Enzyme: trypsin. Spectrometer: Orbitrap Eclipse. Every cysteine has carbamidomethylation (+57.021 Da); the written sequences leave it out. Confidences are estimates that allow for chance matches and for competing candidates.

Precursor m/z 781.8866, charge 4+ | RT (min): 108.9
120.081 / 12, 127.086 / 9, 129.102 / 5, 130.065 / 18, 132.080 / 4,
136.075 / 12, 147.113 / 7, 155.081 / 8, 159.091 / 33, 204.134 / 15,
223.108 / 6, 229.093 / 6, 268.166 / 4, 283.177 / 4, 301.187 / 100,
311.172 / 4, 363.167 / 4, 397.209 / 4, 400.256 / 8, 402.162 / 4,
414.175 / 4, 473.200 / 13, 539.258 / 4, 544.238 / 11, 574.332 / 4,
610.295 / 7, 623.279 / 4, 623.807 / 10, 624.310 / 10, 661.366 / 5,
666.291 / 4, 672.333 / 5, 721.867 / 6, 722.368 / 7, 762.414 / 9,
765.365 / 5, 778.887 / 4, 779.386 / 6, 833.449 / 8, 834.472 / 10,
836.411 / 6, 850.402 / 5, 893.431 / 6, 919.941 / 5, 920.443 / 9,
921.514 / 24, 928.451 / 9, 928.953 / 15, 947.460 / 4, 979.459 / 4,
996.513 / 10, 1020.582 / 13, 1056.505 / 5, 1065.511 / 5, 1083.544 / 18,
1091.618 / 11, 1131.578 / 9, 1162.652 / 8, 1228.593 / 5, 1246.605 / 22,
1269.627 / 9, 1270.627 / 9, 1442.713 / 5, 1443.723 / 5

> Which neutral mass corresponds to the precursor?
Using (m/z − 1.00728) × 4, the mass is 3123.517 Da.

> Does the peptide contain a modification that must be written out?
No modifications to list.

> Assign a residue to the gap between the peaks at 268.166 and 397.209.
The spacing of 129.043 matches glutamate (E), whose residue mass is 129.043.

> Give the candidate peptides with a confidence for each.
GPLENLADHLADPVNNNAWSYATNFVPGK (very strong)

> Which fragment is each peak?
120.081  imm. F
127.086  a_2
129.102  y_1-18
136.075  imm. Y
147.113  y_1
155.081  b_2
159.091  imm. W
204.134  y_2
229.093  int NN
268.166  b_3
283.177  y_3-18
301.187  y_3
311.172  int PVN
363.167  int TNF
397.209  b_4
400.256  y_4
414.175  int NNNA
539.258  int PVNNN
610.295  int PVNNNA
623.807  b_12^2
624.310  b_12^2 13C
661.366  y_6
672.333  b_13^2
721.867  b_14^2
722.368  b_14^2 13C
762.414  y_7
778.887  b_15^2
779.386  b_15^2 13C
833.449  y_8
919.941  b_18-17^2
920.443  b_18-17^2 13C
928.451  b_18^2
928.953  b_18^2 13C
947.460  b_9
996.513  y_9
1083.544  y_10
1131.578  b_11
1228.593  b_12-18
1246.605  b_12
1269.627  y_11
1270.627  y_11 13C
1442.713  b_14
1443.723  b_14 13C

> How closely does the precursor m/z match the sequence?
By calculation the m/z is 781.8835, which means an error of +3.9 ppm.